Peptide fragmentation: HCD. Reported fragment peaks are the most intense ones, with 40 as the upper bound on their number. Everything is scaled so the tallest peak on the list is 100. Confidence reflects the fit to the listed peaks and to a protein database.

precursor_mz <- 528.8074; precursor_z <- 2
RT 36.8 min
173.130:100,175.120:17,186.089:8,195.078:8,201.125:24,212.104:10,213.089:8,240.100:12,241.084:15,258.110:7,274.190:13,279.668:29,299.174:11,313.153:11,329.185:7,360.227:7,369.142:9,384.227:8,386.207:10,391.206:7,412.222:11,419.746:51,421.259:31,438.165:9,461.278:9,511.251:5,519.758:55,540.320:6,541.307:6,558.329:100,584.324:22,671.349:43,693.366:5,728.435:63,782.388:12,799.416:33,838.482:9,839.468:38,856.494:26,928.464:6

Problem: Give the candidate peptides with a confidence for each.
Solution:
1. SIQGLPTNVK | confident

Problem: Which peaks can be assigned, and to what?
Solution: 173.130 -> a2, 186.089 -> internal QG, 201.125 -> b2, 279.668 -> y5(2+), 299.174 -> internal IQG, 313.153 -> internal PTN, 329.185 -> b3, 360.227 -> y3, 386.207 -> b4, 412.222 -> internal PTNV, 419.746 -> y8-18(2+), 461.278 -> y4, 540.320 -> y5-18, 541.307 -> y5-17, 558.329 -> y5, 728.435 -> y7, 838.482 -> y8-18, 839.468 -> y8-17, 856.494 -> y8
Likely co-fragmented peptide: QEQSYFVR (2+, m/z 528.76): 175.120 -> y1, 258.110 -> b2, 274.190 -> y2, 421.259 -> y3, 584.324 -> y4, 799.416 -> y6, 928.464 -> y7